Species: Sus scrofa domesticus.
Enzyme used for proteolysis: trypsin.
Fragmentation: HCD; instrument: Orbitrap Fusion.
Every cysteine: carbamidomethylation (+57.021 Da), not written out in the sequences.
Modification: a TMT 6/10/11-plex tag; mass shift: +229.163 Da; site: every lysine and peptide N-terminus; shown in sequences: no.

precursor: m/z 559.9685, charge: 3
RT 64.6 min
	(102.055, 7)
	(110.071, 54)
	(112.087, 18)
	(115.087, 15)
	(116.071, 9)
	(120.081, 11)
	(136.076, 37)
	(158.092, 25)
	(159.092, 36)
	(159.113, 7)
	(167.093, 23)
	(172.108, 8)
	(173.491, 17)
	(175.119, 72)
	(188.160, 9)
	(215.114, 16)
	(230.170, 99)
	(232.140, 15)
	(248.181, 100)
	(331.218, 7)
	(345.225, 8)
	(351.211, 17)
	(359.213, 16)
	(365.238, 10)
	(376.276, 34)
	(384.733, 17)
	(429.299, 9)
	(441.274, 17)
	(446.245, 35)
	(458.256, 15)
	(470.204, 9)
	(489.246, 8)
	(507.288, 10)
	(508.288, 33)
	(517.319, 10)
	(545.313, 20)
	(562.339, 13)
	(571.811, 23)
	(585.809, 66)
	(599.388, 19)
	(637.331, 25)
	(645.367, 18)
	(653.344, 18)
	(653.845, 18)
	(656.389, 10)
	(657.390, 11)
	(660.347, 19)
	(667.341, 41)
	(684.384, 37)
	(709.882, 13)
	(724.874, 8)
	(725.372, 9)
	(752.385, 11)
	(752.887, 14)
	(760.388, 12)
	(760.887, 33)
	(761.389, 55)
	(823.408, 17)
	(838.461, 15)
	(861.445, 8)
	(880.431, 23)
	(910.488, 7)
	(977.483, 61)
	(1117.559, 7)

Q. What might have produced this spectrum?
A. ESVRPGWEYIGR
Certainty: secure

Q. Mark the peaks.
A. 102.055: imm(E), 112.087: imm(R-NH3), 136.076: imm(Y), 158.092: y1-NH3, 159.092: imm(W), 175.119: y1, 215.114: y2-NH3, 230.170: cleaved tag, 232.140: y2, 331.218: a1, 345.225: y3, 351.211: b4^2+, 359.213: b1, 446.245: b2, 470.204: PGWE internal, 489.246: y8^2+, 508.288: y4, 517.319: a3, 545.313: b3, 585.809: b8^2+, 637.331: y5, 660.347: y11^2+, 667.341: b9^2+, 684.384: b4-NH3, 823.408: y6, 838.461: b6-NH3, 880.431: y7, 977.483: y8

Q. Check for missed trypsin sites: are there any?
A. Missed sites: 0.

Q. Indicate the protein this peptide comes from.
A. Hedgehog acyltransferase like (HHATL, A0A8D0W508), residues 81 to 92 (not unique: other genes encoding it, 5).